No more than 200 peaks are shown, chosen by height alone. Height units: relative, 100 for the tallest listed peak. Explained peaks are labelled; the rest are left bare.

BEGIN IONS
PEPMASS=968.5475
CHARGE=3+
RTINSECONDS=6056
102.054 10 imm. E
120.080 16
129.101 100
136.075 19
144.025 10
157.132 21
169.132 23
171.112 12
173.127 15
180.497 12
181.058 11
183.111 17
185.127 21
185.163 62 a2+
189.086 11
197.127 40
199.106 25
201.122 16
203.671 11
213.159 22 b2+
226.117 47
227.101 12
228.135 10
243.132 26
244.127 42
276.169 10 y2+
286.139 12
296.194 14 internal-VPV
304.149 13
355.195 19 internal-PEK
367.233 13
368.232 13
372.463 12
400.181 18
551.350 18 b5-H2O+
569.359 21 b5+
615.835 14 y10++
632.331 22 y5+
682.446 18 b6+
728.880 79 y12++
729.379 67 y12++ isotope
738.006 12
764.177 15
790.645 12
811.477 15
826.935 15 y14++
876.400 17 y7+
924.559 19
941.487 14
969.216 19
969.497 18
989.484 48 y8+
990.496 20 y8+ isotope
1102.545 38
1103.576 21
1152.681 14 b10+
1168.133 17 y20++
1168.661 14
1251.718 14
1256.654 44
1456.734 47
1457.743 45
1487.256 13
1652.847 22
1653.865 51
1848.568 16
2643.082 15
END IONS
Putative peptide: VLDKLLELVEVPVPEKLLEDEINTR
Reliability: confident, 99%
Mods: none
Formula: C131H223N31O42
Theoretical neutral mass: 2902.6267 Da
Bond coverage: 11 of 24
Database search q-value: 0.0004
Protein match: Trigger factor (tig, Q9F314)
Position in protein: 286-310
Taxon: Streptomyces coelicolor
Neutral mass: 2902.621 Da
Order not shown by the fragments: V1-L2, D3-L5, E7-E10, P12-V13, P14-E15, K16-L17, E19-D20, E21-N23, T24-R25

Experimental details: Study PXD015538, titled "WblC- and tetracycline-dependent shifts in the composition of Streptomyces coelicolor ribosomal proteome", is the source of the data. The material is from Streptomyces coelicolor A3(2). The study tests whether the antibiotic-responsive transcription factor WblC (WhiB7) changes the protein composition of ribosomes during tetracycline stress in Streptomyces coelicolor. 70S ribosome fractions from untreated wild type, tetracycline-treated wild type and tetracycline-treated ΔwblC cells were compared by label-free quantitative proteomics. Conditions of this sample: strain: A3(2); material: 70S ribosome fraction; genotype: wblC deletion mutant; treatment: tetracycline; dose: 0.25 µg/ml; time: 2 h. Enzyme: trypsin. The instrument was Q Exactive, and the fragmentation method was HCD.